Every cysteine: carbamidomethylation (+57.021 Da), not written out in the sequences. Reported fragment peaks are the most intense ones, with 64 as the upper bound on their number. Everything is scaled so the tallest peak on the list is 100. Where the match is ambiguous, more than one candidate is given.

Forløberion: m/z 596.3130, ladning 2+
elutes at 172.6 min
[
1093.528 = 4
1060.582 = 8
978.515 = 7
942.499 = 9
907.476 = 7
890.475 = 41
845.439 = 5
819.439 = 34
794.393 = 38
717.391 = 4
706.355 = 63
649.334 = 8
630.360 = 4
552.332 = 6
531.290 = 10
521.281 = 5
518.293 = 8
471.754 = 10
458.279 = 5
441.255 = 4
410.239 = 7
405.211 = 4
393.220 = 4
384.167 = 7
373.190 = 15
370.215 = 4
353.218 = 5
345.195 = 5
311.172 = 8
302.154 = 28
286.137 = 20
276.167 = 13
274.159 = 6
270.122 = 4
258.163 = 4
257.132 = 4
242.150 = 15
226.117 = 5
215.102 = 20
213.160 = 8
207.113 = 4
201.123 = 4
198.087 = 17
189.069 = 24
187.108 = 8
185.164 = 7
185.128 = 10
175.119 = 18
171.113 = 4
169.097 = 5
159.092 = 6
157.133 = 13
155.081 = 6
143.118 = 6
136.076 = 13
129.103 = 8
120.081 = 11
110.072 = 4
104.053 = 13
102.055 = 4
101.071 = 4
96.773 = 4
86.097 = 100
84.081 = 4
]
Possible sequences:
#1 MGIALGMIETR (confident, 99%)
Mods: none
Precursor error: -3.1 ppm
Matched intensity: 57%
Bond coverage: 10 of 10
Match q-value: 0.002
Precursor neutral mass: 1190.611 Da
Order taken from the database: none
Annotation: 86.097 is immonium L/I | 102.055 is immonium E | 104.053 is immonium M | 143.118 is internal GI-CO | 157.133 is internal IA-CO | 171.113 is internal GI | 175.119 is y1 | 185.128 is internal IA | 189.069 is b2 | 242.150 is internal GIA | 274.159 is a3 | 276.167 is y2 | 302.154 is b3 | 345.195 is a4 | 373.190 is b4 | 405.211 is y3 | 518.293 is y4 | 649.334 is y5 | 706.355 is y6 | 819.439 is y7 | 890.475 is y8 | 1060.582 is y10

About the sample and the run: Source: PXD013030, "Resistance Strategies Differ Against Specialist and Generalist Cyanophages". Sample conditions: organism: Synechococcus; treatment: cyanophage infection. Peptides were generated by digestion with trypsin. Mass spectrometer: Q Exactive. Fragmentation method: HCD.